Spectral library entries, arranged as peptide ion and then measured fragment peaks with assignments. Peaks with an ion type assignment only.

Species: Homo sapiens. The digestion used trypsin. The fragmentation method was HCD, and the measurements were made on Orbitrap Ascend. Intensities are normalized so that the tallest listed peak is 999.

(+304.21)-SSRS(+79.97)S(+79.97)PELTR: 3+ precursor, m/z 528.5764
mz 851.3640 abund 21 (y7-H3PO4)
mz 764.3323 abund 19 (y6-H2O)
mz 696.3001 abund 32 (b9-H2O++)
mz 684.3668 abund 129 (y6-H3PO4)
mz 618.3519 abund 23 (b3-NH3)
mz 615.3458 abund 999 (y5)
mz 598.3199 abund 48 (y5-NH3)
mz 598.2394 abund 44 (b7++)
mz 597.3361 abund 48 (y5-H2O)
mz 549.2509 abund 32 (b7-H3PO4++)
mz 522.5729 abund 93 (p-H2O+++)
mz 518.2938 abund 43 (y4)
mz 495.9171 abund 814 (p-H3PO4+++)
mz 485.1909 abund 59 (b5++)
mz 479.2793 abund 26 (b2)
mz 436.2032 abund 195 (b5-H3PO4++)
mz 401.6921 abund 90 (b4++)
mz 392.2458 abund 53 (b1)
mz 389.2502 abund 138 (y3)
mz 352.7039 abund 160 (b4-H3PO4++)
mz 340.1859 abund 20 (internal PEL)
mz 318.1931 abund 194 (b3++)
mz 309.1878 abund 26 (b3-H2O++)
mz 308.1760 abund 20 (y5++)
mz 276.1661 abund 76 (y2)
mz 259.1399 abund 43 (y2-NH3)
mz 175.1187 abund 286 (y1)
mz 158.0922 abund 58 (y1-NH3)
Match probability: 0.95

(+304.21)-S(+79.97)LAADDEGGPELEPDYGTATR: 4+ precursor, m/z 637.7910
mz 1348.6355 abund 21 (y12)
mz 1328.6276 abund 21 (b11-H3PO4)
mz 1200.5084 abund 134 (b9)
mz 1182.4971 abund 40 (b9-H2O)
mz 1143.4861 abund 23 (b8)
mz 1122.5400 abund 75 (y10)
mz 1102.5327 abund 170 (b9-H3PO4)
mz 1086.4598 abund 40 (b7)
mz 1045.5112 abund 78 (b8-H3PO4)
mz 1009.4561 abund 174 (y9)
mz 991.4460 abund 53 (y9-H2O)
mz 988.4904 abund 74 (b7-H3PO4)
mz 957.4234 abund 72 (b6)
mz 880.4139 abund 999 (y8)
mz 862.4027 abund 87 (y8-H2O)
mz 859.4465 abund 119 (b6-H3PO4)
mz 842.3974 abund 69 (b5)
mz 783.3621 abund 204 (y7)
mz 765.3514 abund 29 (y7-H2O)
mz 744.4210 abund 117 (b5-H3PO4)
mz 727.3706 abund 105 (b4)
mz 681.3068 abund 16 (internal PELEPD)
mz 668.3354 abund 519 (y6)
mz 665.8152 abund 16 (y12-H2O++)
mz 656.3341 abund 271 (b3)
mz 650.3242 abund 46 (y6-H2O)
mz 629.3937 abund 141 (b4-H3PO4)
mz 585.2963 abund 90 (b2)
mz 558.3569 abund 400 (b3-H3PO4)
mz 505.2723 abund 300 (y5)
mz 487.3195 abund 429 (b2-H3PO4)
mz 487.2632 abund 35 (y5-H2O)
mz 472.2119 abund 20 (b1)
mz 469.2287 abund 77 (internal PELE)
mz 448.2508 abund 63 (y4)
mz 440.7110 abund 241 (y8++)
mz 431.7061 abund 42 (y8-H2O++)
mz 397.2074 abund 20 (internal GPEL)
mz 376.1497 abund 21 (internal PDY)
mz 360.1029 abund 24 (internal DDE)
mz 347.2028 abund 49 (y3)
mz 342.0926 abund 16 (internal DDE-H2O)
mz 341.1454 abund 65 (internal EGGP)
mz 340.1862 abund 81 (internal PEL)
mz 305.2139 abund 19 (intact tag)
mz 302.0980 abund 76 (internal ADD)
mz 284.1237 abund 114 (internal GPE)
mz 276.1661 abund 31 (y2)
mz 258.1081 abund 20 (internal AAD)
mz 245.0764 abund 58 (internal DE)
mz 243.1334 abund 58 (internal EL)
mz 231.0606 abund 37 (internal DD)
mz 227.1022 abund 407 (internal PE)
mz 213.0866 abund 166 (internal PD)
mz 212.1026 abund 20 (internal GGP)
mz 209.0917 abund 25 (internal PE-H2O)
mz 199.1074 abund 99 (internal PE-CO)
mz 187.0710 abund 63 (internal AD)
mz 185.0917 abund 85 (internal PD-CO)
mz 175.1187 abund 60 (y1)
mz 173.0918 abund 22 (internal TA)
mz 159.0764 abund 17 (internal GT)
mz 158.0921 abund 16 (y1-NH3)
mz 155.0811 abund 43 (internal GP)
mz 141.0656 abund 25 (internal GT-H2O)
mz 136.0755 abund 157 (immonium Y)
Match probability: 0.99

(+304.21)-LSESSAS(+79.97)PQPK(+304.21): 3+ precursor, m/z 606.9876
mz 1173.6046 abund 40 (b9-H3PO4)
mz 948.4949 abund 215 (b7-H3PO4)
mz 879.4737 abund 61 (b6)
mz 861.4637 abund 15 (b6-H2O)
mz 808.4369 abund 179 (b5)
mz 790.4264 abund 62 (b5-H2O)
mz 780.4413 abund 26 (a5)
mz 773.4830 abund 12 (y4)
mz 721.4049 abund 269 (b4)
mz 703.3940 abund 42 (b4-H2O)
mz 693.4105 abund 17 (a4)
mz 676.4316 abund 31 (y3)
mz 659.4042 abund 100 (y3-NH3)
mz 658.4201 abund 32 (y3-H2O)
mz 634.3734 abund 125 (b3)
mz 574.3302 abund 32 (p-H3PO4+++)
mz 548.3726 abund 999 (y2)
mz 505.3309 abund 33 (b2)
mz 457.2744 abund 21 (y6-H3PO4++)
mz 451.3193 abund 139 (y1)
mz 421.7558 abund 20 (y5-H3PO4++)
mz 418.2982 abund 56 (b1)
mz 390.3029 abund 14 (a1)
mz 387.2461 abund 31 (y4++)
mz 378.7319 abund 14 (y4-NH3++)
mz 305.2142 abund 25 (intact tag)
mz 274.6897 abund 146 (y2++)
mz 226.1182 abund 107 (internal PQ)
mz 198.1233 abund 19 (internal PQ-CO)
Match probability: 0.99

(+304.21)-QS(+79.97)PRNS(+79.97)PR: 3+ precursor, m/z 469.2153
mz 535.2018 abund 19 (y4-H2O)
mz 518.7480 abund 145 (b6-H3PO4++)
mz 502.2944 abund 487 (b2-H3PO4)
mz 484.2388 abund 13 (b5++)
mz 455.2355 abund 60 (y4-H3PO4)
mz 436.5558 abund 223 (p-H3PO4+++)
mz 435.2490 abund 42 (b5-H3PO4++)
mz 433.2730 abund 36 (b1)
mz 427.2166 abund 19 (b4++)
mz 405.2776 abund 12 (a1)
mz 403.6866 abund 130 (y6++)
mz 395.1733 abund 13 (y6-NH3++)
mz 394.6810 abund 11 (y6-H2O++)
mz 378.2277 abund 53 (b4-H3PO4++)
mz 368.2041 abund 10 (internal PRN)
mz 354.6982 abund 424 (y6-H3PO4++)
mz 341.1929 abund 18 (y3-H3PO4)
mz 305.2136 abund 26 (intact tag)
mz 272.1714 abund 999 (y2)
mz 255.1450 abund 48 (y2-NH3)
mz 254.1609 abund 65 (y2-H2O)
mz 175.1187 abund 197 (y1)
mz 158.0922 abund 29 (y1-NH3)
mz 157.1081 abund 14 (y1-H2O)
Match probability: 0.99

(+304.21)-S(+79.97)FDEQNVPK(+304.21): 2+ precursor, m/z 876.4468
mz 1280.6796 abund 14 (y8)
mz 1204.5164 abund 40 (b7)
mz 1203.5938 abund 18 (b8-H3PO4)
mz 1176.5233 abund 13 (a7)
mz 1133.6145 abund 12 (y7)
mz 1106.5428 abund 248 (b7-H3PO4)
mz 1105.4501 abund 25 (b6)
mz 1018.5842 abund 44 (y6)
mz 1007.4745 abund 175 (b6-H3PO4)
mz 1000.5726 abund 18 (y6-H2O)
mz 893.4321 abund 50 (b5-H3PO4)
mz 889.5417 abund 22 (y5)
mz 872.5156 abund 15 (y5-NH3)
mz 867.9312 abund 18 (p-NH3++)
mz 867.4410 abund 22 (p-H2O++)
mz 863.3526 abund 17 (b4)
mz 827.4576 abund 999 (p-H3PO4++)
mz 765.3729 abund 46 (b4-H3PO4)
mz 761.4843 abund 29 (y4)
mz 734.3073 abund 17 (b3)
mz 647.4410 abund 44 (y3)
mz 636.3318 abund 84 (b3-H3PO4)
mz 548.3727 abund 556 (y2)
mz 521.3045 abund 24 (b2-H3PO4)
mz 451.3199 abund 60 (y1)
mz 305.2136 abund 50 (intact tag)
Match probability: 0.99